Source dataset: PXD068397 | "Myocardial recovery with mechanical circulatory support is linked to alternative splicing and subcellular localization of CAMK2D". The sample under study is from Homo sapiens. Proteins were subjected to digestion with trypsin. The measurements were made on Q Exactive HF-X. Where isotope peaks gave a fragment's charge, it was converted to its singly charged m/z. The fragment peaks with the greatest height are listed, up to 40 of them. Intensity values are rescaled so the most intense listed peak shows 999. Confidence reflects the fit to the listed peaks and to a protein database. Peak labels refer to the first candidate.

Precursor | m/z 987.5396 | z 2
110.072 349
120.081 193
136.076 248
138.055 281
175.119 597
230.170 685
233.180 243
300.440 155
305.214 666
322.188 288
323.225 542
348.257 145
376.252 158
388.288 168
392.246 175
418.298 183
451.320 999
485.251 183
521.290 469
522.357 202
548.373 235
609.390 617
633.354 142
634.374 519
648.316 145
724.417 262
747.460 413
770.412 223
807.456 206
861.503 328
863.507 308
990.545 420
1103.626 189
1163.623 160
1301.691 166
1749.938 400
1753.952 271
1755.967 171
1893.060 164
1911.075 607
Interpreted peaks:
451.320 y1 +K(+304.21)
522.357 y2 +A
609.390 y3 +S
724.417 y4 +D
392.246 b1 +(+304.21)-S
521.290 b2 +E
634.374 b3 +L
747.460 b4 +L
861.503 b5 +N
990.545 b6 +E
1103.626 b7 +L
807.456 y5-CH4SO
1163.623 y8-CH4SO
1301.691 b9-CH4SO
305.214 cleaved tag
Assignment: (+304.21)-SELLNELM(+15.99)DSAK(+304.21)
Conf.: very high, 99%
PTMs: a TMTpro tag on the N-terminus, oxidation on M8 and a TMTpro tag on K12
Precursor error: +0.5 ppm
Share of listed intensity explained: 45%
Cleavages seen: 11 of 11
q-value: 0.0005
Source protein: Small ribosomal subunit protein mS39 (PTCD3, Q96EY7)
Observed mass: 1973.065 Da